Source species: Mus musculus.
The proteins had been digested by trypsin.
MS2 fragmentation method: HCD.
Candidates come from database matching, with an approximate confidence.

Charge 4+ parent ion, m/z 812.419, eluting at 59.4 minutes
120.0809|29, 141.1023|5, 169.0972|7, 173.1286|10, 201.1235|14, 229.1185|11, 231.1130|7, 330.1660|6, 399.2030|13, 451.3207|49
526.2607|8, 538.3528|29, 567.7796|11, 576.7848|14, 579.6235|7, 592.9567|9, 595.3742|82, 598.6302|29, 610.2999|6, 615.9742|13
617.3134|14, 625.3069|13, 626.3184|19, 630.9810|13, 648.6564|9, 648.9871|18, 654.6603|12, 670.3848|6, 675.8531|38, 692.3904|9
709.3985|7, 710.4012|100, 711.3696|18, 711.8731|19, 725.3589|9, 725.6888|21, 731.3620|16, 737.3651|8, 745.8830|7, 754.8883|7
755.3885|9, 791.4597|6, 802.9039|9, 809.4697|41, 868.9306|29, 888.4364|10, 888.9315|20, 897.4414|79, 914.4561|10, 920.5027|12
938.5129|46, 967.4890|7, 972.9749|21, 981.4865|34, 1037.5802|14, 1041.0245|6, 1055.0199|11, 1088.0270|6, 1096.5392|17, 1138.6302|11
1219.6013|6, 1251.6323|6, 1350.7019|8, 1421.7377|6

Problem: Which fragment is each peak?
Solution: y4 = 710.4012 | y3 = 595.3742 | b14 2+ = 897.4414 | y1 = 451.3207 | y6 = 938.5129 | y5 = 809.4697 | b9 2+ = 675.8531 | b16 2+ = 981.4865 | b14 3+ = 598.6302 | b13 2+ = 868.9306 | y2 = 538.3528 | F immonium = 120.0809 | b16-NH3 2+ = 972.9749 | b14-NH3 2+ = 888.9315 | b10 2+ iso1 = 711.8731 | b8 2+ = 626.3184 | b10 2+ = 711.3696 | b18-H2O 2+ = 1096.5392 | b7 2+ = 576.7848 | b8-H2O 2+ = 617.3134 | internal-TV = 201.1235 | y7 = 1037.5802 | b15 3+ = 630.9810 | b16 3+ = 654.6603 | y6-H2O = 920.5027 | internal-VE = 229.1185 | b7-H2O 2+ = 567.7796 | y8 = 1138.6302 | b17 2+ = 1055.0199 | b14-H2O 2+ = 888.4364 | b5 = 914.4561 | internal-TV-CO = 173.1286 | y4-H2O = 692.3904 | b12-H2O 2+ = 802.9039 | b11 2+ iso1 = 755.3885 | b9 = 1350.7019 | b18 3+ = 737.3651 | b6 2+ = 526.2607 | b11-H2O 2+ = 745.8830 | internal-PA = 169.0972 | b11 2+ = 754.8883 | b13 3+ = 579.6235 | b3 = 670.3848 | b8 = 1251.6323 | y5-H2O = 791.4597 | internal-TVE = 330.1660 | b20 2+ = 1219.6013 | b10 = 1421.7377 | internal-PA-CO = 141.1023

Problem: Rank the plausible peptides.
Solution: (+304.21)-LHDEDHTVVASNNGPAFTVEVDGSK(+304.21)
Confidence in the match: almost certain, 99%

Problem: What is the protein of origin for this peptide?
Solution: Propionyl-CoA carboxylase alpha chain, mitochondrial (Pcca, Q91ZA3), residues 561 to 585.

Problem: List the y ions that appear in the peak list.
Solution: y1, y2, y3, y4, y5, y6, y7 and y8.

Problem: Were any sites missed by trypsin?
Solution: No missed sites.

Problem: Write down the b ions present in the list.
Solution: b3, b5, b6, b7, b8, b9, b10, b11, b13, b14, b15, b16, b17, b18 and b20.